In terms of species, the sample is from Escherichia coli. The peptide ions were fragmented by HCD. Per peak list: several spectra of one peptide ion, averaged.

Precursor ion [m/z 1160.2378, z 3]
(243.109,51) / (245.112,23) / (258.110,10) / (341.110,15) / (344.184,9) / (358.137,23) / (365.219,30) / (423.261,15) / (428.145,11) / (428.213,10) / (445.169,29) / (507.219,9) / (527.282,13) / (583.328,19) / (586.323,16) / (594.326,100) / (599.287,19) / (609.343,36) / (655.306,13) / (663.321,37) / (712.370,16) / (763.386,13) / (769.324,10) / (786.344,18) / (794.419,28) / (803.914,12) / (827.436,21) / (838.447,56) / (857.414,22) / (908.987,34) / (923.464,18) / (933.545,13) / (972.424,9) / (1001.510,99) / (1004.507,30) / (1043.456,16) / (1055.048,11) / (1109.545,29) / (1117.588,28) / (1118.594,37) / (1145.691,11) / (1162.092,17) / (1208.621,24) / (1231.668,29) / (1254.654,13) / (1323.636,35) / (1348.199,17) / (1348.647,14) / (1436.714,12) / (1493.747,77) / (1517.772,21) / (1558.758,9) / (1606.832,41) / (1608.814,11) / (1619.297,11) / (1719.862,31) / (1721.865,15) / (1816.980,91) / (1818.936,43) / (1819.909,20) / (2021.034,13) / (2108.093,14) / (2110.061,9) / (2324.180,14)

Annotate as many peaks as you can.
423.261 [y3 +YLK], 586.323 [y4 +Y], 794.419 [y6 +HA], 923.464 [y7 +E], 1109.545 [y8 +W], 1208.621 [y9 +V], 1323.636 [y10 +D], 1436.714 [y11 +L], 1493.747 [y12 +G], 1606.832 [y13 +L], 803.914 [y13^2], 1816.980 [y15 +PI], 908.987 [y15^2], 2021.034 [y17 +GF], 2108.093 [y18 +S], 1162.092 [y21^2 +SGA], 1517.772 [y28^2], 243.109 [b2 +NQ], 358.137 [b3 +D], 445.169 [b4 +S], 655.306 [b6 +PL], 786.344 [b7 +M], 972.424 [b9 +GE], 1043.456 [b10 +A], 341.110 [b3-17], 428.145 [b4-17], 769.324 [b7-17], 258.110 [internal-GEA], 599.287 [internal-PLMGEA]

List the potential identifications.
NQDSPLMGEAISGASGFPILGLDVWEHAYYLK (99%)

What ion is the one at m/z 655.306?
m/z 655.306 represents b6, namely the first 6 residues (NQDSPL), charge 1+.

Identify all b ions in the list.
b2, b3, b4, b6, b7, b9 and b10.

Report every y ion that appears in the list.
y3, y4, y6, y7, y8, y9, y10, y11, y12, y13, y15, y17, y18, y21 and y28.